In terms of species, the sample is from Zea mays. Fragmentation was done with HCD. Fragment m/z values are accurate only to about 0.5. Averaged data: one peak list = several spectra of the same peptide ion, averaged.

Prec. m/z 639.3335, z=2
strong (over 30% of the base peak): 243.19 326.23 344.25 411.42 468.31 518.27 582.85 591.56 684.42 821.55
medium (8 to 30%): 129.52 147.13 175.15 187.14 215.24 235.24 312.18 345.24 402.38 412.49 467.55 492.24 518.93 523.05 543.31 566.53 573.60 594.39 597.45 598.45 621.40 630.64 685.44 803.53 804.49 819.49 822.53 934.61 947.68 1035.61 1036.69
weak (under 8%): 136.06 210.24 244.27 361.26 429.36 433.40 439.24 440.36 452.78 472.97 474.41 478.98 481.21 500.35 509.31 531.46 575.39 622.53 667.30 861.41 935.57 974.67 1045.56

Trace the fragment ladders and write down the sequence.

Taking the precursor at m/z 639.3335 with its charge of 2+, we get a neutral mass of 1276.652 Da.

y ladder, starting at 19.018 for water plus a proton, read from the C-terminus:
y1 175.15: +156.13 = R
y2 312.18: +137.03 = H
y? 468.31: +156.13 = a gap that may be R, or G + V (this step gives no order)
y? 597.45: +129.14 = E
y? 684.42: +86.97 = S
y? 821.55: +137.13 = H
y? 934.61: +113.06 = L/I
y? 1035.61: +101.00 = T
End of the y ladder to MH+: 242.05 = a gap that may be E + L/I, or K/Q + N (this step gives no order)

The b-ion series, read from the N-terminus, with a start of 1.007 (one proton):
b2 243.19: +242.18 = a gap that may be E + L/I, or K/Q + N (this step gives no order)
b3 344.25: +101.06 = T
b5 594.39: +250.14 = a gap that may be C + F, or C + M(+15.99), or H + L/I, or S + Y (this step gives no order)

The steps fix [242.18 Da]TLHSE[156.13 Da]HR, where a mass stands for residues that they leave open. Leu and Ile weigh the same, so both are written L.

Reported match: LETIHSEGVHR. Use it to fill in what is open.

242.18 Da is LE, whose residues add up to 242.127.
156.13 Da is GV, whose residues add up to 156.090.
Calculated mass 1276.652 Da; observed 1276.652 Da.

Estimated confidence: 0.99
Ions assigned:
684.42: y6
821.55: y7
411.42: y3 or y7++
326.23: b3-H2O
344.25: b3
243.19: b2
518.27: y9++
582.85: y10++
468.31: y4
175.15: y1
630.64: precursor-H2O++
822.53: y7 13C
1035.61: y9
215.24: a2
685.44: y6 13C
402.38: y7-H2O++
597.45: y5
934.61: y8
804.49: y7-NH3
1036.69: y9 13C
594.39: b5
312.18: y2
803.53: y7-H2O
509.31: y9-H2O++
440.36: b4-NH3
935.57: y8 13C
429.36: a4
439.24: b4-H2O
667.30: y6-NH3